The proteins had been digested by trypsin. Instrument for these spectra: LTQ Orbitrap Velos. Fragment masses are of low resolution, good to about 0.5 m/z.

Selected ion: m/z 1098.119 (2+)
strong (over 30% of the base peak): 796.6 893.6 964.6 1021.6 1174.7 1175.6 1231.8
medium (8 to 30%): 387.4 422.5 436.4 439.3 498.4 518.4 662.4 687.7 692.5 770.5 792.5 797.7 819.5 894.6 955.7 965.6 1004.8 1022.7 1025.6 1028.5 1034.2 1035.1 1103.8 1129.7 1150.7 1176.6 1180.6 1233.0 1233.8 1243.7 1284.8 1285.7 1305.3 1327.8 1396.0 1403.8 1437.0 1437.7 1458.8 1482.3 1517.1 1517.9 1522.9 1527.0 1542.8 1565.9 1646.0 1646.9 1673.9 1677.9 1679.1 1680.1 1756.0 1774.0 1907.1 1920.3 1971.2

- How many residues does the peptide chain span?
  Length: 19 residues.

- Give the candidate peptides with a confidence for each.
  KPPVKELTQPIGFELEIEK, probability 0.99

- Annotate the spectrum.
  422.5	b4
518.4	y4
662.4	b6-NH3
792.5	b7
893.6	b8
894.6	b8 iso1
964.6	y8
965.6	y8 iso1
1004.8	b9-NH3
1021.6	b9
1022.7	b9 iso1
1034.2	y18(2+)
1174.7	y10
1175.6	y10 iso1
1231.8	b11
1233.0	b11 iso1
1284.8	y11-H2O
1285.7	y11-NH3
1403.8	y12
1517.1	y13
1517.9	y13 iso1
1646.0	y14
1646.9	y14 iso1
1677.9	b15
1756.0	y15-H2O
1774.0	y15
1920.3	b17

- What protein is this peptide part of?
  Targeting protein for Xklp2 (RCJMB04_27p20, Q5ZIC6), residues 419 to 437; the same sequence is also encoded elsewhere (other genes: 2).

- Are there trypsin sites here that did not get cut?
  n = 1; after K5.

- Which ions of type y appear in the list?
  y4, y8, y10, y12, y13, y14, y15 and y18.